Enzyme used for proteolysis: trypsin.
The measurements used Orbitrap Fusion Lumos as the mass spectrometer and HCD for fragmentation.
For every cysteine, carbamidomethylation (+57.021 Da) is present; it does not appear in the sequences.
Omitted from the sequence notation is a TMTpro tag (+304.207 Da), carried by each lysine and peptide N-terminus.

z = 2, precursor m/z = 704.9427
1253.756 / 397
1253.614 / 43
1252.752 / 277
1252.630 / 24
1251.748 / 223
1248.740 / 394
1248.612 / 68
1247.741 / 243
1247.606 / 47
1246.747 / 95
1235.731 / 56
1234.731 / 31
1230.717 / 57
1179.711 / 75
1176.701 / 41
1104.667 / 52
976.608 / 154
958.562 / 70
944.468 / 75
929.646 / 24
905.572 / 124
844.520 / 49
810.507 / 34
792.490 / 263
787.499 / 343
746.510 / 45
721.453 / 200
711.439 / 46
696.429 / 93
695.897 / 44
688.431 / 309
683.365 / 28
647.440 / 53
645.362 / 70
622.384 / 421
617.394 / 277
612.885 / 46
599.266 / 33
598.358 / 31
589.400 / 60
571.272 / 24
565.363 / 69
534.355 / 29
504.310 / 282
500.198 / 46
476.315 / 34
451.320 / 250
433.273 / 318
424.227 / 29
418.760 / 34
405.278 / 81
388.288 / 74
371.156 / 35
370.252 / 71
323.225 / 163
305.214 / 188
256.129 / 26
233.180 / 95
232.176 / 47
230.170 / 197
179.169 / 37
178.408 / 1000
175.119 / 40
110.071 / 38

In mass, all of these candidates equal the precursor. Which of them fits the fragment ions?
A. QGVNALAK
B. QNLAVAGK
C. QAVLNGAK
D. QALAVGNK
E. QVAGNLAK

D, i.e. QALAVGNK. Matching b and y ions: 4 for A, 4 for B, 6 for C, 14 for D and 4 for E.

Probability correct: 0.99
Peak assignments: {"tag ion": 305.214, "a1+": 405.278, "b1+": 433.273, "y1+": 451.320, "a2+": 476.315, "b2+": 504.310, "y2+": 565.363, "a3+": 589.400, "b3+": 617.394, "y3+": 622.384, "b4+": 688.431, "prec-NH3++": 696.429, "y4+": 721.453, "b5+": 787.499, "y5+": 792.490, "b6+": 844.520, "y6+": 905.572, "b7+": 958.562, "y7+": 976.608}